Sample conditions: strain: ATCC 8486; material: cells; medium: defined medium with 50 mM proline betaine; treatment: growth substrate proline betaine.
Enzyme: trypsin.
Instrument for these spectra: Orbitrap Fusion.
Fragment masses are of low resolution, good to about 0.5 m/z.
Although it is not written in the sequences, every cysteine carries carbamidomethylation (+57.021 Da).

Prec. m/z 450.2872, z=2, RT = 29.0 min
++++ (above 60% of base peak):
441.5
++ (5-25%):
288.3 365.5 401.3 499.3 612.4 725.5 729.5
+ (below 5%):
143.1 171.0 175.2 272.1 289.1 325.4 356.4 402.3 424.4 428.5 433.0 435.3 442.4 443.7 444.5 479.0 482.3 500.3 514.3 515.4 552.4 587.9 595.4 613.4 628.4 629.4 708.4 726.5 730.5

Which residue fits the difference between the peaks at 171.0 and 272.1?
The residue matching the gap of 101.1 is threonine (T), residue mass 101.0.

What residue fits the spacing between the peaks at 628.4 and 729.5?
Gap of 101.1 observed, consistent with residue mass 101.0 for threonine (T).

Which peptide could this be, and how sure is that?
1. GLTNILLR (99%)

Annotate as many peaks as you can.
171.0 = b2; 175.2 = y1; 272.1 = b3; 288.3 = y2; 365.5 = y6++; 401.3 = y3; 402.3 = y3 13C; 441.5 = precursor-H2O++; 482.3 = b5-NH3; 499.3 = b5; 500.3 = b5 13C; 612.4 = b6; 613.4 = b6 13C; 628.4 = y5; 629.4 = y5 13C; 725.5 = b7; 726.5 = b7 13C; 729.5 = y6; 730.5 = y6 13C

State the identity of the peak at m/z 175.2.
m/z 175.2: y1, the last residue (R), charge 1+.